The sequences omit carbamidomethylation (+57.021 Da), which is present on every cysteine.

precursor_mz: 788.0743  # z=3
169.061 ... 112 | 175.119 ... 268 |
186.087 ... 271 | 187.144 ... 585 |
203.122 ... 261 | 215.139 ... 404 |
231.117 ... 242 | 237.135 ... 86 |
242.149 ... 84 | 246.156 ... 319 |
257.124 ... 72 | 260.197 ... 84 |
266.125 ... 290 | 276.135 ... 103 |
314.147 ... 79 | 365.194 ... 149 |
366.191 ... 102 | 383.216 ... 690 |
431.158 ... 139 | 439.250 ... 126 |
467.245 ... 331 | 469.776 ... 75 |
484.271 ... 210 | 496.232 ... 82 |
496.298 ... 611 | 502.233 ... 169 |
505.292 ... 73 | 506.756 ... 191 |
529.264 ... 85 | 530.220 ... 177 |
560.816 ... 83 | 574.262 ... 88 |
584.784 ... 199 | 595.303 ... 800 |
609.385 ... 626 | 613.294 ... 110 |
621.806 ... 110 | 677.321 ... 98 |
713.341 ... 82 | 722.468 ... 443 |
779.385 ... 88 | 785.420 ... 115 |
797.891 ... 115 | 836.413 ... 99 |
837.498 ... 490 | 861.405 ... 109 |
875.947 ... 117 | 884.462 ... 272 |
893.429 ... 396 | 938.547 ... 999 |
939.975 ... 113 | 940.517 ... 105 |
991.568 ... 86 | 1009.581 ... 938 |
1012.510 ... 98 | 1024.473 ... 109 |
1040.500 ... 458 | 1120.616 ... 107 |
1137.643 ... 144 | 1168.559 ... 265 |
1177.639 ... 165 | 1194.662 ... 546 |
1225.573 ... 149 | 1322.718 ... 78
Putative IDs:
1. VMVHQPSGGFQGQATDILIHAR (99%)
Calculated monoisotopic mass: 2361.2012 Da
Precursor mass error: -0.0 ppm
Species: Paracoccus denitrificans
Order taken from the database: V1-M2, V3-H4, P6-S7
Fragment assignments: {"175.119": "y1", "246.156": "y2", "383.216": "y3", "496.298": "y4", "609.385": "y5", "722.468": "y6", "837.498": "y7", "938.547": "y8", "469.776": "y8(2+)", "1009.581": "y9", "505.292": "y9(2+)", "1137.643": "y10", "1194.662": "y11", "1322.718": "y12", "884.462": "y17(2+)", "231.117": "b2", "467.245": "b4", "595.303": "b5", "779.385": "b7", "836.413": "b8", "893.429": "b9", "1040.500": "b10", "1168.559": "b11", "584.784": "b11(2+)", "1225.573": "b12", "613.294": "b12(2+)", "677.321": "b13(2+)", "366.191": "y3-17", "991.568": "y9-18", "1120.616": "y10-17", "560.816": "y10-17(2+)", "1177.639": "y11-17", "875.947": "y17-17(2+)", "939.975": "y18-17(2+)", "203.122": "a2", "439.250": "a4", "1012.510": "a10", "186.087": "internal QG", "237.135": "internal VH", "257.124": "internal GQA", "266.125": "internal HQ", "276.135": "internal FQ", "314.147": "internal QGQ", "365.194": "internal VHQ", "496.232": "internal MVHQ", "574.262": "internal PSGGFQ"}

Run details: This one is from Paracoccus denitrificans PD1222. Sample details: strain: PD1222; material: cells; time: mid-exponential phase; extract: SDS lysate, tryptic peptides (SP3). The protease used was trypsin. Data were collected on Q Exactive.